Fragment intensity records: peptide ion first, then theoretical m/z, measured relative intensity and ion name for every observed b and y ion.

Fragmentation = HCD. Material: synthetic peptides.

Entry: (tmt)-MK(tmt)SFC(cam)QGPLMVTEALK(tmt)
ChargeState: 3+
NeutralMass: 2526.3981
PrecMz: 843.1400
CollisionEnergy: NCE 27
mz_array: [376.28, 476.79, 489.36, 556.80, 560.40, 615.87, 620.83, 644.38, 649.34, 689.44, 697.87, 708.41, 754.41, 790.49, 819.93, 869.47, 889.56, 919.99, 984.51, 1020.03, 1076.57, 1230.73, 1287.75, 1297.68]
intensity_array: [48, 6, 26, 10, 29, 10, 24, 4, 41, 27, 10, 3, 99, 76, 100, 97, 38, 22, 19, 17, 9, 6, 5, 7]
ann: ["y1", "b4^2", "y2", "b5^2", "y3", "y9^2", "b6^2", "y10^2", "b7^2", "y4", "b8^2", "y11^2", "b9^2", "y5", "b10^2", "b11^2", "y6", "b12^2", "b13^2", "b14^2", "b15^2", "y9", "y10", "b7"]

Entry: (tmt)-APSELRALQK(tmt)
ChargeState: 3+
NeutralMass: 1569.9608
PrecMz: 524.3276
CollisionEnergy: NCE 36
mz_array: [301.21, 309.21, 376.28, 398.26, 422.78, 442.26, 477.78, 479.32, 485.29, 504.33, 534.32, 543.85, 587.36, 598.35, 614.33, 617.42, 635.89, 688.46, 727.42]
intensity_array: [37, 1, 23, 2, 2, 13, 2, 100, 8, 25, 2, 2, 5, 6, 61, 13, 49, 23, 7]
ann: ["b1", "y3^2", "y1", "b2", "y5^2", "b6^2", "b7^2", "y6^2", "b3", "y2", "b8^2", "y7^2", "y8^2", "b9^2", "b4", "y3", "y9^2", "y4", "b5"]

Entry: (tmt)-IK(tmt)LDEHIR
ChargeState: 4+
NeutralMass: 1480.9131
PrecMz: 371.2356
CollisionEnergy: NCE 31
mz_array: [175.12, 213.13, 277.66, 288.20, 335.17, 343.25, 350.76, 380.56, 398.91, 407.30, 425.26, 464.82, 529.34, 554.30, 570.34, 597.87, 669.33, 782.42]
intensity_array: [24, 25, 9, 42, 1, 4, 28, 1, 1, 10, 16, 100, 21, 6, 5, 1, 6, 2]
ann: ["y1", "y3^2", "y4^2", "y2", "y5^2", "b1", "b2^2", "y7^3", "b6^3", "b3^2", "y3", "b4^2", "b5^2", "y4", "y7^2", "b6^2", "y5", "y6"]

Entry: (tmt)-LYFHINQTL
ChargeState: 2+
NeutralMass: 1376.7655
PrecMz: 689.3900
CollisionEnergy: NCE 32
mz_array: [132.10, 233.15, 343.25, 361.21, 395.73, 452.27, 475.25, 506.32, 509.29, 573.32, 588.34, 623.84, 653.39, 725.39, 790.44, 903.53, 1017.57]
intensity_array: [4, 6, 10, 5, 100, 32, 8, 16, 89, 93, 2, 28, 67, 3, 84, 42, 15]
ann: ["y1", "y2", "b1", "y3", "b4^2", "b5^2", "y4", "b2", "b6^2", "b7^2", "y5", "b8^2", "b3", "y6", "b4", "b5", "b6"]

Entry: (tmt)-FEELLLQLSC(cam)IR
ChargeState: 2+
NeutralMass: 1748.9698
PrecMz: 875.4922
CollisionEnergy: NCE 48
mz_array: [175.12, 288.20, 377.24, 448.23, 506.28, 535.27, 635.32, 648.35, 748.41, 776.41, 861.49, 889.49, 974.58, 1002.58, 1102.63, 1115.66, 1244.70, 1373.75]
intensity_array: [45, 9, 30, 6, 45, 8, 100, 6, 80, 4, 46, 5, 10, 4, 3, 4, 3, 2]
ann: ["y1", "y2", "b1", "y3", "b2", "y4", "b3", "y5", "b4", "y6", "b5", "y7", "b6", "y8", "b7", "y9", "y10", "y11"]

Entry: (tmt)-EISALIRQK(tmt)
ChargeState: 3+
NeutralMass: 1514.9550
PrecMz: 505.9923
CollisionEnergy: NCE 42
mz_array: [330.72, 359.21, 376.28, 387.26, 443.81, 472.30, 479.32, 504.33, 506.82, 522.84, 559.33, 570.85, 579.38, 630.37, 660.44, 743.45, 773.52, 856.53, 957.64, 1044.67, 1157.76]
intensity_array: [6, 47, 49, 3, 2, 21, 4, 53, 16, 13, 47, 4, 28, 100, 3, 52, 2, 8, 2, 6, 2]
ann: ["y3^2", "b1", "y1", "y4^2", "y5^2", "b2", "y6^2", "y2", "b7^2", "y7^2", "b3", "b8^2", "y8^2", "b4", "y3", "b5", "y4", "b6", "y6", "y7", "y8"]

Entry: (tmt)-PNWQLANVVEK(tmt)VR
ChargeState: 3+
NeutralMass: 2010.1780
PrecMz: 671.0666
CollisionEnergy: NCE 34
mz_array: [175.12, 274.19, 316.23, 380.75, 430.28, 441.27, 479.82, 536.84, 572.36, 627.35, 628.90, 631.45, 692.93, 755.40, 760.49, 785.97, 842.99, 859.56, 868.49, 869.51, 919.04, 939.52, 958.62, 1053.57, 1072.67, 1143.70, 1256.79]
intensity_array: [100, 14, 48, 12, 17, 45, 9, 26, 33, 37, 29, 20, 24, 95, 32, 35, 15, 38, 34, 58, 69, 26, 16, 25, 27, 27, 11]
ann: ["y1", "y2", "y3^2", "y4^2", "y5^2", "b2", "y6^2", "y7^2", "y8^2", "b3", "y9^2", "y3", "y10^2", "b4", "y4", "y11^2", "y12^2", "y5", "b5", "b11^2", "b12^2", "b6", "y6", "b7", "y7", "y8", "y9"]

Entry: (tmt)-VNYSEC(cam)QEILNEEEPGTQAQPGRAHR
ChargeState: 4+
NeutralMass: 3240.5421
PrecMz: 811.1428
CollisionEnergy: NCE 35
mz_array: [175.12, 312.18, 329.24, 383.21, 411.23, 425.89, 443.28, 510.78, 561.30, 589.81, 606.34, 638.34, 693.38, 702.86, 767.38, 822.42, 831.90, 850.40, 888.92, 945.46, 982.45, 1002.01, 1020.54, 1066.53, 1110.51, 1130.56, 1210.57, 1239.55, 1275.67, 1352.64, 1465.72]
intensity_array: [34, 3, 7, 5, 3, 2, 15, 3, 2, 5, 30, 100, 40, 26, 43, 86, 32, 1, 87, 80, 32, 28, 1, 14, 17, 4, 1, 54, 3, 12, 3]
ann: ["y1", "y2", "b1", "y3", "y7^2", "y12^3", "b2", "y9^2", "y10^2", "y11^2", "b3", "y12^2", "b4", "y13^2", "y14^2", "b5", "y15^2", "y22^3", "y16^2", "y17^2", "b6", "y18^2", "y9", "y19^2", "b7", "y20^2", "y21^2", "b8", "y12", "b9", "b10"]

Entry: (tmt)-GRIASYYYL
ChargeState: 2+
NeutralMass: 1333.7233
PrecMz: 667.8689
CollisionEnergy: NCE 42
mz_array: [132.10, 287.19, 295.17, 314.21, 357.73, 439.26, 443.29, 520.79, 556.38, 602.32, 627.41, 714.45, 877.51, 1040.57]
intensity_array: [17, 7, 57, 11, 87, 100, 23, 71, 7, 15, 12, 41, 76, 27]
ann: ["y1", "b1", "y2", "b4^2", "b5^2", "b6^2", "b2", "b7^2", "b3", "b8^2", "b4", "b5", "b6", "b7"]

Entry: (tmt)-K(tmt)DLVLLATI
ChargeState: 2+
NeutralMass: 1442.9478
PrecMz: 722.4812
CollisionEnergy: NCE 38
mz_array: [132.10, 233.15, 457.81, 514.35, 570.89, 587.43, 606.41, 656.93, 702.46, 815.54, 914.61, 1027.69, 1140.78, 1211.81]
intensity_array: [3, 12, 64, 100, 53, 1, 24, 3, 4, 4, 7, 6, 3, 2]
ann: ["y1", "y2", "b4^2", "b5^2", "b6^2", "b1", "b7^2", "b8^2", "b2", "b3", "b4", "b5", "b6", "b7"]

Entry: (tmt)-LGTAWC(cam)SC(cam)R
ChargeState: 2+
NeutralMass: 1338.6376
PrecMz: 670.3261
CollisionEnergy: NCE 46
mz_array: [175.12, 335.15, 343.25, 400.28, 422.18, 501.32, 572.36, 582.21, 758.44, 768.29, 997.40]
intensity_array: [89, 22, 41, 45, 24, 100, 88, 9, 18, 11, 8]
ann: ["y1", "y2", "b1", "b2", "y3", "b3", "b4", "y4", "b5", "y5", "y8"]

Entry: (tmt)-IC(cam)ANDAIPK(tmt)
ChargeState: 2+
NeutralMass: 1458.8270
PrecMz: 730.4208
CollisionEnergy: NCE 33
mz_array: [343.25, 376.28, 473.33, 503.28, 574.32, 586.41, 657.45, 688.36, 772.48, 803.39, 874.43, 886.52, 957.56, 987.51, 1117.59]
intensity_array: [16, 10, 100, 7, 4, 5, 16, 5, 4, 40, 39, 3, 2, 46, 8]
ann: ["b1", "y1", "y2", "b2", "b3", "y3", "y4", "b4", "y5", "b5", "b6", "y6", "y7", "b7", "y8"]

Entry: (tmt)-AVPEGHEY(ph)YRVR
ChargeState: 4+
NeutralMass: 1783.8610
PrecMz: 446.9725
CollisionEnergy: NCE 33
mz_array: [175.12, 274.19, 297.18, 301.21, 368.17, 387.17, 400.28, 410.73, 418.69, 462.54, 483.22, 504.57, 551.75, 580.26, 593.35, 626.37, 644.78, 683.39, 693.30, 836.38, 965.42]
intensity_array: [7, 3, 2, 37, 29, 29, 100, 2, 7, 14, 28, 2, 14, 32, 2, 10, 9, 8, 6, 4, 4]
ann: ["y1", "y2", "y4^2", "b1", "y7^3", "y8^3", "b2", "b6^2", "y5^2", "y10^3", "y6^2", "b10^3", "y7^2", "y8^2", "y4", "b4", "y9^2", "b5", "y10^2", "y5", "y6"]

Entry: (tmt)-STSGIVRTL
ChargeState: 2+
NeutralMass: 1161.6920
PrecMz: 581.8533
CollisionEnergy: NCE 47
mz_array: [132.10, 233.15, 317.20, 373.23, 389.25, 418.25, 465.78, 488.32, 505.28, 516.31, 562.30, 601.40, 658.42, 675.39, 745.46, 774.46, 846.50]
intensity_array: [7, 12, 18, 2, 7, 10, 6, 4, 15, 3, 100, 1, 3, 55, 8, 12, 7]
ann: ["y1", "y2", "b1", "y7^2", "y3", "b2", "b7^2", "y4", "b3", "b8^2", "b4", "y5", "y6", "b5", "y7", "b6", "y8"]